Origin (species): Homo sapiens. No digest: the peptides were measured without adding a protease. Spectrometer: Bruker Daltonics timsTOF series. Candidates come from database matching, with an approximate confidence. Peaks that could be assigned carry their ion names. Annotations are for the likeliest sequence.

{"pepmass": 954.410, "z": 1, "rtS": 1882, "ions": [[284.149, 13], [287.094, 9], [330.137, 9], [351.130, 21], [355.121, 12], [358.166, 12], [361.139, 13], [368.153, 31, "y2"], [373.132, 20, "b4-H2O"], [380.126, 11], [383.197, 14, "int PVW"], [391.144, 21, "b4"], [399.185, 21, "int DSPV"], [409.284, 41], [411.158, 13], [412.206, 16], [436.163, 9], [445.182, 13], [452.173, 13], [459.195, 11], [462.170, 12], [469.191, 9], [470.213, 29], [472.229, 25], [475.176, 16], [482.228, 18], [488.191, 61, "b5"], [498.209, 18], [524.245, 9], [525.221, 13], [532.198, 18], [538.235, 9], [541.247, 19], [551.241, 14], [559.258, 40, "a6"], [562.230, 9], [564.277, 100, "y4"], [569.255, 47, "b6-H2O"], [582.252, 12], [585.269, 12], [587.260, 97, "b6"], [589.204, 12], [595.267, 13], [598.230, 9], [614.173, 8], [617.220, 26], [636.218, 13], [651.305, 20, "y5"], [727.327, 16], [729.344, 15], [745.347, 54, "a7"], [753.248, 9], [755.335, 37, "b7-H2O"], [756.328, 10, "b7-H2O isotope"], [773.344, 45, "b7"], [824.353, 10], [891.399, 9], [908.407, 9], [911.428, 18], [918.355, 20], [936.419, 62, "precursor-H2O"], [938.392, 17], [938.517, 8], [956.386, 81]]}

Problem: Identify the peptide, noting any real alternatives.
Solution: STDSPVWY
Match confidence: almost certain

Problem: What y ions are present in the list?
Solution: y2, y4 and y5.

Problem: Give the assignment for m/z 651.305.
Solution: The signal at m/z 651.305 corresponds to y5, namely the last 5 residues (SPVWY), charge 1+.

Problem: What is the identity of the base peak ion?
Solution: You are looking at y4 at m/z 564.277, which corresponds to the last 4 residues (PVWY), charge 1+.